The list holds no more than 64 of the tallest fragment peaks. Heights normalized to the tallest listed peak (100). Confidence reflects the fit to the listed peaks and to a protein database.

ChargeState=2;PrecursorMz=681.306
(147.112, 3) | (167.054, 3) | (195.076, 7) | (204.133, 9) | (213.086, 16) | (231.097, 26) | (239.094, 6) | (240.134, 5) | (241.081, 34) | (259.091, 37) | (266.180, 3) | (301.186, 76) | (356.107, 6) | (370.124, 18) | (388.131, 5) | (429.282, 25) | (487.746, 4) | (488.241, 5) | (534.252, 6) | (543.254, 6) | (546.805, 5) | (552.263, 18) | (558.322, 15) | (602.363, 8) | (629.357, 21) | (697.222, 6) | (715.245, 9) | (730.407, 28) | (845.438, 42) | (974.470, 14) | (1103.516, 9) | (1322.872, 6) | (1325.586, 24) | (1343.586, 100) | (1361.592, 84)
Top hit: EEEEDTAEKPGK
Confidence in the match: 99%
Formula: C55H88N14O26
Calculated monoisotopic mass: 1360.5994 Da
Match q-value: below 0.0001
Source protein: Mediator of DNA damage checkpoint protein 1 (MDC1, Q14676)
Species: Homo sapiens
Interpreted peaks: 147.11 (y1) | 204.13 (y2) | 231.10 (a2) | 241.08 (b2-H2O) | 259.09 (b2) | 301.19 (y3) | 370.12 (b3-H2O) | 388.13 (b3) | 429.28 (y4) | 487.75 (y9++) | 543.25 (y10-H2O++) | 552.26 (y10++) | 558.32 (y5) | 629.36 (y6) | 715.25 (b6-H2O) | 730.41 (y7) | 845.44 (y8) | 974.47 (y9) | 1103.52 (y10) | 1361.59 (p)

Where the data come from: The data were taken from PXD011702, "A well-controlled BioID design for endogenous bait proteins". Source species: Homo sapiens. The study develops a BioID proximity-labelling design for endogenous p53 in which a T2A-BirA* module is knocked into the TP53 locus and a base editor converts T2A cleavage into a p53-BirA* fusion, giving isogenic control and bait populations. Endogenous-design samples are compared with forced overexpression of p53-BirA* and parental controls by label-free quantification after doxorubicin treatment, in biological triplicate. HCT116 cells, doxorubicin 1 µM and biotin 50 µM for 24 h, RIPA lysis, streptavidin bead enrichment of biotinylated proteins, on-bead trypsin digestion, label-free LC-MS/MS on Q Exactive (HCD). Recorded for this sample: strain: HCT116; material: cells; treatment: doxorubicin and biotin; dose: doxorubicin 1 µM; biotin 50 µM; time: 24 h; medium: McCoy's 5A with dialyzed FBS; extract: streptavidin enrichment of biotinylated proteins. For digestion, trypsin was used. Analysis was carried out on Q Exactive. These are deconvoluted peaks, so an ion of higher charge, the precursor included, can appear at its 1+ m/z.